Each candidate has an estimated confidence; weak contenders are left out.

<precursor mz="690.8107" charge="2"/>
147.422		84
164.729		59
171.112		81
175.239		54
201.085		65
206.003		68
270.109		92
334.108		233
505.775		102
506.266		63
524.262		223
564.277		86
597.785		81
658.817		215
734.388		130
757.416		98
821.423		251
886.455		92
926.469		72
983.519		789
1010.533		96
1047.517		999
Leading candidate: ADM[+15.9949]PESGIEM[+15.9949]IR, probability 90%
Monoisotopic mass: 1379.6061 Da
Precursor error: +0.5 ppm
Matched intensity: 79%
Ions assigned: [(564.277, "y4"), (734.388, "y6"), (821.423, "y7"), (1047.517, "y9"), (524.262, "y9²⁺"), (597.785, "y10²⁺"), (334.108, "b3"), (983.519, "y9-CH4SO"), (270.109, "b3-CH4SO"), (658.817, "p-CH4SO²⁺"), (171.112, "int. GI")]

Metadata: Organisms in this study: Spodoptera frugiperda and Trichoplusia ni. Sample details: strain: High Five; material: cells; extract: tryptic peptides, high pH reversed-phase prefractionated; method: MaxQuant Andromeda peak list, HCD FTMS. The enzyme used for digestion was trypsin. Charge deconvolution was applied to those fragments whose charge was readable.